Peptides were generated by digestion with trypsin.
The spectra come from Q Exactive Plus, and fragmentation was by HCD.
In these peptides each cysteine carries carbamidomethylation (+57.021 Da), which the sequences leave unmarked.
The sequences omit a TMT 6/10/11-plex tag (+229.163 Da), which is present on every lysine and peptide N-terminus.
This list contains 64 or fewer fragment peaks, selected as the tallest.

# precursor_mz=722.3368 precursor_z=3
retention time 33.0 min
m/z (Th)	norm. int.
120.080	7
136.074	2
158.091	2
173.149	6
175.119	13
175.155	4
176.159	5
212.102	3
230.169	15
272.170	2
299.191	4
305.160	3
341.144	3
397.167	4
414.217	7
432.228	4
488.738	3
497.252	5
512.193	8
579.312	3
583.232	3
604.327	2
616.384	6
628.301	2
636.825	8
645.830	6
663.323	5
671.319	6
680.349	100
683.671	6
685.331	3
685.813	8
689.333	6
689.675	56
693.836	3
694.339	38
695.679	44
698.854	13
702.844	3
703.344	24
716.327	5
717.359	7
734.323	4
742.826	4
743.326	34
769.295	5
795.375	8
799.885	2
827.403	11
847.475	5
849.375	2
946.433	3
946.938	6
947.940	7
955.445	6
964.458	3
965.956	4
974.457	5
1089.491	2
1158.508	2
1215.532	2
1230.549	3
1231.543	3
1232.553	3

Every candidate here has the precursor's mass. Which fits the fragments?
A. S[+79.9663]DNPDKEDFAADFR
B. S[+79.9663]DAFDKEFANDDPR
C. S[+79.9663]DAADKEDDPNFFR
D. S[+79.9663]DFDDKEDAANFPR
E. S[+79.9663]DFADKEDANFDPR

C: S[+79.9663]DAADKEDDPNFFR. Matched b and y ions by option: 4 for A, 6 for B, 12 for C, 6 for D and 5 for E.

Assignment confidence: 0.99
Assignments: 680.349 y(5) | 689.675 precursor-H3PO4+++ | 694.339 b(9)-H3PO4++ | 743.326 b(9)++ | 230.169 tag ion | 175.119 y(1) | 698.854 y(9)++ | 827.403 y(12)++ | 795.375 y(6) | 512.193 b(2) | 636.825 b(8)-H3PO4++ | 685.813 b(8)++ | 414.217 b(2)-H3PO4 | 717.359 DKED internal | 120.080 immonium F | 671.319 b(5)-H3PO4 | 769.295 b(5) | 663.323 y(5)-NH3 | 716.327 precursor-H2O+++ | 734.323 b(9)-H2O++ | 397.167 b(1) | 305.160 y(2)-NH3 | 212.102 PN internal | 583.232 b(3) | 579.312 b(7)-H3PO4++ | 799.885 b(11)-H3PO4++ | 158.091 y(1)-NH3 | 628.301 b(7)++